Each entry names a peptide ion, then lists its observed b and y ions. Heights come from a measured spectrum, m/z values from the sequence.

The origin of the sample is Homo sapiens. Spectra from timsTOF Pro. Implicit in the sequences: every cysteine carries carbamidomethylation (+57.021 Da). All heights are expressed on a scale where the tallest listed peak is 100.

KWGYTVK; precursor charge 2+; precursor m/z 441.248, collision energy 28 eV
BEGIN PEAKS
moz = 753.3930 relInt = 36 label = y6
moz = 735.3824 relInt = 72 label = b6
moz = 636.3140 relInt = 90 label = b5
moz = 567.3137 relInt = 100 label = y5
moz = 535.2664 relInt = 59 label = b4
moz = 347.2289 relInt = 81 label = y3
moz = 246.1812 relInt = 87 label = y2
END PEAKS

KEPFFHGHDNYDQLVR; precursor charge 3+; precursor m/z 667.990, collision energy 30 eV
BEGIN PEAKS
moz = 1216.5706 relInt = 23 label = y10
moz = 1159.5491 relInt = 29 label = y9
moz = 1022.4902 relInt = 31 label = y8
moz = 937.4344 relInt = 43 label = y15++
moz = 907.4632 relInt = 28 label = y7
moz = 872.9131 relInt = 100 label = y14++
moz = 824.3868 relInt = 11 label = y13++
moz = 793.4203 relInt = 14 label = y6
moz = 786.3933 relInt = 13 label = b6
moz = 750.8525 relInt = 25 label = y12++
moz = 677.3184 relInt = 33 label = y11++
moz = 630.3569 relInt = 24 label = y5
moz = 608.7889 relInt = 45 label = y10++
moz = 580.2782 relInt = 51 label = y9++
moz = 548.2540 relInt = 35 label = b9++
moz = 515.3300 relInt = 29 label = y4
moz = 502.2660 relInt = 22 label = b4
moz = 258.1448 relInt = 16 label = b2
END PEAKS

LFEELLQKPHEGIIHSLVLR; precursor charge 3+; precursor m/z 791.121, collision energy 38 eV
BEGIN PEAKS
moz = 1370.7903 relInt = 38 label = y12
moz = 1235.6783 relInt = 100 label = b10
moz = 1129.6365 relInt = 42 label = y19++
moz = 1056.1022 relInt = 55 label = y18++
moz = 1007.6360 relInt = 34 label = y9
moz = 991.5809 relInt = 61 label = y17++
moz = 936.5043 relInt = 72 label = b16++
moz = 927.0596 relInt = 37 label = y16++
moz = 873.4716 relInt = 23 label = b7
moz = 870.5176 relInt = 31 label = y15++
moz = 837.5305 relInt = 54 label = y7
moz = 813.9756 relInt = 49 label = y14++
moz = 767.9169 relInt = 35 label = b13++
moz = 749.9463 relInt = 66 label = y13++
moz = 745.4131 relInt = 37 label = b6
moz = 724.4464 relInt = 46 label = y6
moz = 711.3748 relInt = 59 label = b12++
moz = 685.8988 relInt = 79 label = y12++
moz = 587.3875 relInt = 42 label = y5
moz = 568.8430 relInt = 79 label = y10++
moz = 519.2449 relInt = 11 label = b4
moz = 390.2024 relInt = 53 label = b3
moz = 288.2030 relInt = 51 label = y2
END PEAKS

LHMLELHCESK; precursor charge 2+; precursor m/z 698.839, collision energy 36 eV
BEGIN PEAKS
moz = 1146.5282 relInt = 76 label = y9
moz = 1015.4877 relInt = 41 label = y8
moz = 902.4036 relInt = 8 label = y7
moz = 773.3610 relInt = 66 label = y6
moz = 660.2770 relInt = 65 label = y5
moz = 624.3174 relInt = 97 label = b5
moz = 523.2181 relInt = 66 label = y4
moz = 495.2748 relInt = 59 label = b4
moz = 382.1907 relInt = 59 label = b3
moz = 251.1503 relInt = 100 label = b2
END PEAKS

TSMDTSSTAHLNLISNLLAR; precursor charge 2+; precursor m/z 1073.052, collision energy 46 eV
BEGIN PEAKS
moz = 1334.7903 relInt = 57 label = y12
moz = 1263.7532 relInt = 79 label = y11
moz = 1126.6942 relInt = 74 label = y10
moz = 1019.4099 relInt = 100 label = b10
moz = 786.4832 relInt = 51 label = y7
moz = 673.3992 relInt = 83 label = y6
END PEAKS

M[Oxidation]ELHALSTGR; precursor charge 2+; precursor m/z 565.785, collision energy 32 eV
BEGIN PEAKS
moz = 854.4843 relInt = 34 label = y8
moz = 798.3815 relInt = 34 label = b7
moz = 741.4002 relInt = 86 label = y7
moz = 604.3413 relInt = 54 label = y6
moz = 598.2654 relInt = 37 label = b5
moz = 533.3042 relInt = 81 label = y5
moz = 420.2201 relInt = 59 label = y4
moz = 333.1881 relInt = 69 label = y3
moz = 277.0853 relInt = 100 label = b2
END PEAKS

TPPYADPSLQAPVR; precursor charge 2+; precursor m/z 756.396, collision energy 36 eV
BEGIN PEAKS
moz = 1313.6848 relInt = 42 label = y12
moz = 1216.6321 relInt = 45 label = y11
moz = 1141.5524 relInt = 34 label = b11
moz = 1053.5687 relInt = 46 label = y10
moz = 982.5316 relInt = 55 label = y9
moz = 867.5047 relInt = 76 label = y8
moz = 770.4519 relInt = 58 label = y7
moz = 645.2878 relInt = 52 label = b6
moz = 530.2609 relInt = 60 label = b5
moz = 459.2238 relInt = 100 label = b4
END PEAKS

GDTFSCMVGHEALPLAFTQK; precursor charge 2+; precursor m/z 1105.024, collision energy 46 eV
BEGIN PEAKS
moz = 1311.7056 relInt = 71 label = y12
moz = 1221.4663 relInt = 36 label = b11
moz = 988.5826 relInt = 61 label = y9
moz = 917.5455 relInt = 47 label = y8
moz = 804.4614 relInt = 60 label = y7
moz = 594.3246 relInt = 100 label = y5
END PEAKS

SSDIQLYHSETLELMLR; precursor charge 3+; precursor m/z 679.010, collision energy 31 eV
BEGIN PEAKS
moz = 1228.6354 relInt = 43 label = y10
moz = 1031.4792 relInt = 41 label = b9
moz = 930.9799 relInt = 92 label = y15++
moz = 930.9561 relInt = 76 label = b16++
moz = 875.5019 relInt = 42 label = y7
moz = 816.9243 relInt = 88 label = y13++
moz = 696.3530 relInt = 100 label = y11++
moz = 661.3702 relInt = 65 label = y5
moz = 631.2884 relInt = 68 label = b11++
moz = 580.7646 relInt = 66 label = b10++
moz = 532.3276 relInt = 72 label = y4
END PEAKS

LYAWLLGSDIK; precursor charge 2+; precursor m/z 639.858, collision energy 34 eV
BEGIN PEAKS
moz = 1165.6252 relInt = 34 label = y10
moz = 1002.5618 relInt = 7 label = y9
moz = 931.5247 relInt = 23 label = y8
moz = 745.4454 relInt = 43 label = y7
moz = 647.3552 relInt = 40 label = b5
moz = 632.3614 relInt = 61 label = y6
moz = 534.2711 relInt = 100 label = b4
moz = 519.2773 relInt = 49 label = y5
moz = 375.2238 relInt = 57 label = y3
moz = 348.1918 relInt = 41 label = b3
moz = 277.1547 relInt = 77 label = b2
END PEAKS

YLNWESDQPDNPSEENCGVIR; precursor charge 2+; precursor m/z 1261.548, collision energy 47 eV
BEGIN PEAKS
moz = 1274.5793 relInt = 100 label = y11
moz = 1160.5365 relInt = 92 label = y10
moz = 1036.4370 relInt = 51 label = b8
moz = 908.3785 relInt = 78 label = b7
moz = 706.3195 relInt = 38 label = b5
moz = 577.2769 relInt = 22 label = b4
END PEAKS

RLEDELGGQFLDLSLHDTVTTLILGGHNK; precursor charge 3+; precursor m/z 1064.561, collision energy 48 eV
BEGIN PEAKS
moz = 1373.6696 relInt = 27 label = b12
moz = 1340.7133 relInt = 86 label = b24++
moz = 1284.1713 relInt = 29 label = b23++
moz = 1253.7212 relInt = 37 label = y12
moz = 1070.0394 relInt = 73 label = b19++
moz = 1053.6051 relInt = 44 label = y10
moz = 998.4902 relInt = 43 label = b9
moz = 912.4680 relInt = 35 label = b16++
moz = 910.0073 relInt = 44 label = y17++
moz = 813.4101 relInt = 24 label = b7
moz = 809.9492 relInt = 75 label = y15++
moz = 756.3887 relInt = 30 label = b6
moz = 738.4257 relInt = 37 label = y7
moz = 625.3416 relInt = 100 label = y6
moz = 573.2829 relInt = 76 label = b10++
moz = 514.2620 relInt = 44 label = b4
moz = 512.2576 relInt = 41 label = y5
moz = 399.2350 relInt = 75 label = b3
moz = 398.2146 relInt = 63 label = y3
END PEAKS